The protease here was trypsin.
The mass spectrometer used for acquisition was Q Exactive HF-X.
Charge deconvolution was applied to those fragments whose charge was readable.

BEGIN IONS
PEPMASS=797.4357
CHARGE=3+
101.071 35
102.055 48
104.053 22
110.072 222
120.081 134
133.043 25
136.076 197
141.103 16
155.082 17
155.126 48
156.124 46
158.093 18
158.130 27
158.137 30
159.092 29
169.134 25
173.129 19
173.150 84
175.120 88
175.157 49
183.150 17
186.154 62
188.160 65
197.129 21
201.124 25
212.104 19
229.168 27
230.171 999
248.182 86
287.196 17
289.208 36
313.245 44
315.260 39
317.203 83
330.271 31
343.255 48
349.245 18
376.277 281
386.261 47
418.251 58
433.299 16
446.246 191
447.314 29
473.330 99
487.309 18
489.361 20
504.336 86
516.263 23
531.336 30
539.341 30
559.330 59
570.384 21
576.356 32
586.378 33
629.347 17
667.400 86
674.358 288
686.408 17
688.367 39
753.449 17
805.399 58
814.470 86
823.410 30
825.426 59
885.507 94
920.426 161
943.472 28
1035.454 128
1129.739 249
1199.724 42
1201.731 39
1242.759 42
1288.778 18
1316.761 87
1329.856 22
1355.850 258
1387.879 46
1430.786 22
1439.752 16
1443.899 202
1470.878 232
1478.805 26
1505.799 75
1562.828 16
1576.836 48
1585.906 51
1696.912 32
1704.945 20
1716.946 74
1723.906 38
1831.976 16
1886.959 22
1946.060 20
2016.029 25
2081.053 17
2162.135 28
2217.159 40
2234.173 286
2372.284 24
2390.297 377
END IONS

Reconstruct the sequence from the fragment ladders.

The precursor's neutral mass is 2389.285 Da, given m/z 797.4357 and charge 3+.

y series read C-terminus first; origin at water plus a proton (19.018):
y1 376.277: +357.259 = K(+229.16)
y2 504.336: +128.059 = Q
y3 667.400: +163.064 = Y
y4 814.470: +147.070 = F
y5 885.507: +71.037 = A
y6 1242.759: +357.252 = K(+229.16)
y7 1355.850: +113.091 = L/I
y8 1470.878: +115.028 = D
y9 1585.906: +115.028 = possibly D
y10 1716.946: +131.040 = M
y11 1831.976: +115.030 = D
Delta (MH+ - last y): 558.32 = a stretch of undetermined residues

The b series is read from the N-terminus and starts from a proton (1.007):
b1 317.203: +316.196 = S with the terminal +229.16
b2 446.246: +129.043 = E
b3 559.330: +113.084 = L/I
b4 674.358: +115.028 = D
b5 805.399: +131.041 = M
b6 920.426: +115.027 = possibly D
b7 1035.454: +115.028 = D
b9 1505.799: +470.345 = maybe K(+229.16) + L/I; order not shown
b10 1576.836: +71.037 = A
b11 1723.906: +147.070 = F
b12 1886.959: +163.053 = Y
Last b ion to MH+ minus water: 485.32 = maybe K(+229.16) + Q; order not shown

The steps fix (tmt)-SELDM[gap 115.027]DLK(tmt)AFYQK(tmt), where a mass stands for residues that they leave open. L is written for L/I.

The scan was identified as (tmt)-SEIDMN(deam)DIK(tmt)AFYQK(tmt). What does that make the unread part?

N(deam) accounts for the 115.027 gap (calc. 115.027).
Total: 2389.281 Da calculated, 2389.285 Da from the precursor.

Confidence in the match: almost certain, 99%
Annotation: 101.071 is imm Q; 102.055 is imm E; 104.053 is imm M; 120.081 is imm F; 136.076 is imm Y; 230.171 is tag ion; 289.208 is a1; 317.203 is b1; 376.277 is y1; 418.251 is a2; 446.246 is b2; 487.309 is y2-17; 504.336 is y2; 531.336 is a3; 559.330 is b3; 586.378 is int. DIK(tmt); 667.400 is y3; 674.358 is b4; 805.399 is b5; 814.470 is y4; 885.507 is y5; 920.426 is b6; 1035.454 is b7; 1242.759 is y6; 1355.850 is y7; 1470.878 is y8; 1505.799 is b9; 1576.836 is b10; 1585.906 is y9; 1716.946 is y10; 1723.906 is b11; 1831.976 is y11; 1886.959 is b12; 2390.297 is p